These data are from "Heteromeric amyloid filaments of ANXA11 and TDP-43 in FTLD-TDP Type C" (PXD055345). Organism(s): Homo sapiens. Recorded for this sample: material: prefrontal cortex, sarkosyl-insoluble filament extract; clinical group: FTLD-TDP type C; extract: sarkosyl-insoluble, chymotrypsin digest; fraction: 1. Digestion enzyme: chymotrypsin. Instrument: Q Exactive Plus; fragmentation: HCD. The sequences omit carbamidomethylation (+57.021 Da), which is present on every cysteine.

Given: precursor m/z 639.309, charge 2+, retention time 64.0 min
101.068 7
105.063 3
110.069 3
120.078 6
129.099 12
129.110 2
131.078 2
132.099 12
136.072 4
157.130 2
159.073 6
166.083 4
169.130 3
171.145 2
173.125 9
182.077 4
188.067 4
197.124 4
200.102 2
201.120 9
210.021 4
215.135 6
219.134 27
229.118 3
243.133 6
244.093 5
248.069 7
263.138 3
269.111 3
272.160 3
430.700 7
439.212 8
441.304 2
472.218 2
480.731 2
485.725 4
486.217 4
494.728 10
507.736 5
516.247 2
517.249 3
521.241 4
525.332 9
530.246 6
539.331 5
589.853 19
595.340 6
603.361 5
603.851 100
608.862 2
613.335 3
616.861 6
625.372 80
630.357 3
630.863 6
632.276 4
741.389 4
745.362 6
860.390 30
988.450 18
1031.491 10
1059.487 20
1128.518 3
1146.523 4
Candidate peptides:
#1 SCLRDLDQASL (secure, 99%)
Share of listed intensity explained: 29%
Source protein: Talin-1 (TLN1, Q9Y490)
Species: Homo sapiens
Stretches of unproven order: S1-C2, L3-R4
Peak labels: 219.134 (y2); 248.069 (b2); 272.160 (y3-H2O); 430.700 (b7++); 485.725 (b8-H2O++); 486.217 (b8-NH3++); 494.728 (b8++); 517.249 (b4); 521.241 (b9-H2O++); 530.246 (b9++); 632.276 (b5); 745.362 (b6); 860.390 (b7); 988.450 (b8); 1031.491 (a9); 1059.487 (b9); 1146.523 (b10)